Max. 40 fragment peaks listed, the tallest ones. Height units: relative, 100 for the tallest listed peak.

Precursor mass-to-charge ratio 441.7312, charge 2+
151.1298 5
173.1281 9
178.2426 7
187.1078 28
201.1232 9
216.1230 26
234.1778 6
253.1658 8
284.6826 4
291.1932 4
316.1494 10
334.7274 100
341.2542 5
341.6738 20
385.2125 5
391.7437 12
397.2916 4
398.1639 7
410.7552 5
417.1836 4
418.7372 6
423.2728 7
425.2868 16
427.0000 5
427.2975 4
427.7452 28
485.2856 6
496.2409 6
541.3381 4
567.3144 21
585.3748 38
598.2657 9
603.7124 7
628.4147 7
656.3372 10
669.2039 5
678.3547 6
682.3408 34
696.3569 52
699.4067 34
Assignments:
187.1078,y2 +PA
316.1494,y3 +E
682.3408,y7
201.1232,b2 +SL
567.3144,b6
696.3569,b7 +E
173.1281,a2
496.2409,int(PPTAE)
Candidate sequences:
1. SLPPTAEPA (0.90)
Modifications: none
Error: -1.8 ppm
Bonds covered: 3 of 8
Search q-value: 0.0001
Observed mass: 881.448 Da
Order taken from the database: S1-L2, P3-A6, P8-A9

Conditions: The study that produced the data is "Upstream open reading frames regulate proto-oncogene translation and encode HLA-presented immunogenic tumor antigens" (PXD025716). Origin (species): Homo sapiens. Sample details: material: CD34-enriched hematopoietic progenitor cells from mobilized blood; clinical group: benign (no hematological malignancy); extract: HLA class I peptides (W6/32 immunoaffinity); method: nano-LC-MS/MS, Orbitrap Fusion Lumos, CID, positive. Sample preparation did not include digestion with a protease. The method of fragmentation was CID.